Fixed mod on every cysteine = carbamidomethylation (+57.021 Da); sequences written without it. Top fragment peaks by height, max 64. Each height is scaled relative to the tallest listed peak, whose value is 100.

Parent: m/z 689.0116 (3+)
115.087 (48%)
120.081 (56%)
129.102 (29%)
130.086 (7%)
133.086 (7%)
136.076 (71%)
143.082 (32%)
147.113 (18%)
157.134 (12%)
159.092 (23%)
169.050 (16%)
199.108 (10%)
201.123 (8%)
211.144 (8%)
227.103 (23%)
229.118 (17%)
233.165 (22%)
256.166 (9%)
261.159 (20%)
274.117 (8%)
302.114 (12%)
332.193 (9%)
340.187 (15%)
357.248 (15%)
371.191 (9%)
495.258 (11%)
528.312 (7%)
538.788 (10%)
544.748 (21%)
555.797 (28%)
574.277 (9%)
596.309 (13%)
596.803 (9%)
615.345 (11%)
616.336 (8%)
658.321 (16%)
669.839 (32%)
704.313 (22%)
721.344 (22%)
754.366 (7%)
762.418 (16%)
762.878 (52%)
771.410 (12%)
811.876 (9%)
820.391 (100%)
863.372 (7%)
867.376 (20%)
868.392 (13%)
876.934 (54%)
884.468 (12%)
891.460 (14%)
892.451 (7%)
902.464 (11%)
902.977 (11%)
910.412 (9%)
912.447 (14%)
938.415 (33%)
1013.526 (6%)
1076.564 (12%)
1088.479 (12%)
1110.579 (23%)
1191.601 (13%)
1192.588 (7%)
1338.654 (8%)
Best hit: (+42.01)-KAAIDWFDGKEFSGNPIK, probability 70%; else K(+42.01)AAIDWFDGKEFSGNPIK, probability 20%
The doubt is over which residue is modified.
Species: Homo sapiens
Observed mass: 2064.013 Da
Fragment ions (top candidate):
115.087 (48%) <int. AA-CO>
120.081 (56%) <imm F>
129.102 (29%) <y1-H2O>
130.086 (7%) <y1-NH3>
133.086 (7%) <none>
136.076 (71%) <none>
143.082 (32%) <int. AA>
147.113 (18%) <y1>
157.134 (12%) <none>
159.092 (23%) <imm W>
169.050 (16%) <none>
199.108 (10%) <none>
201.123 (8%) <int. ID-CO>
211.144 (8%) <int. PI>
227.103 (23%) <none>
229.118 (17%) <int. ID>
233.165 (22%) <none>
256.166 (9%) <int. AAI>
261.159 (20%) <none>
274.117 (8%) <int. DW-CO>
302.114 (12%) <int. DW>
332.193 (9%) <none>
340.187 (15%) <none>
357.248 (15%) <y3>
371.191 (9%) <int. AAID>
495.258 (11%) <none>
528.312 (7%) <y5>
538.788 (10%) <y10 2+>
544.748 (21%) <none>
555.797 (28%) <none>
574.277 (9%) <none>
596.309 (13%) <y11 2+>
596.803 (9%) <none>
615.345 (11%) <y6>
616.336 (8%) <none>
658.321 (16%) <none>
669.839 (32%) <y12 2+>
704.313 (22%) <none>
721.344 (22%) <none>
754.366 (7%) <y13-NH3 2+>
762.418 (16%) <y7>
762.878 (52%) <y13 2+>
771.410 (12%) <none>
811.876 (9%) <y14-NH3 2+>
820.391 (100%) <y14 2+>
863.372 (7%) <none>
867.376 (20%) <none>
868.392 (13%) <none>
876.934 (54%) <y15 2+>
884.468 (12%) <none>
891.460 (14%) <y8>
892.451 (7%) <none>
902.464 (11%) <none>
902.977 (11%) <none>
910.412 (9%) <none>
912.447 (14%) <y16 2+>
938.415 (33%) <none>
1013.526 (6%) <none>
1076.564 (12%) <y10>
1088.479 (12%) <none>
1110.579 (23%) <none>
1191.601 (13%) <y11>
1192.588 (7%) <none>
1338.654 (8%) <y12>

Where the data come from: Material from Homo sapiens was analysed. Recorded for this sample: strain: HEK293T; medium: DMEM with 10% fetal calf serum and 2 mM glutamine; method: Q Exactive, HCD, label-free. Fragmented using HCD.